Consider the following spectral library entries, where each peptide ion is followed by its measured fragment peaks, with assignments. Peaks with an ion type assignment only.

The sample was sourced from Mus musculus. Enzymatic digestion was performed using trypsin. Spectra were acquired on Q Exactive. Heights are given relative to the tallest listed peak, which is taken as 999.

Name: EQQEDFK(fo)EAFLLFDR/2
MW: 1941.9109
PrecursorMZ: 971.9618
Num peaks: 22
175.119 873 y1
240.098 920 b2-H2O
241.082 372 b2-NH3
258.109 460 b2
290.146 133 y2
355.124 180 QED-H2O internal
368.157 806 b3-H2O
373.135 236 QED internal
437.215 691 y3
497.199 121 b4-H2O
550.298 657 y4
612.225 181 b5-H2O
663.383 495 y5
810.450 778 y6
834.910 161 y13-NH3²⁺
881.483 684 y7
1010.533 999 y8
1166.626 777 y9
1313.695 856 y10
1428.726 772 y11
1557.763 380 y12
1558.761 553 y12 iso1
Confidence in the match: 0.90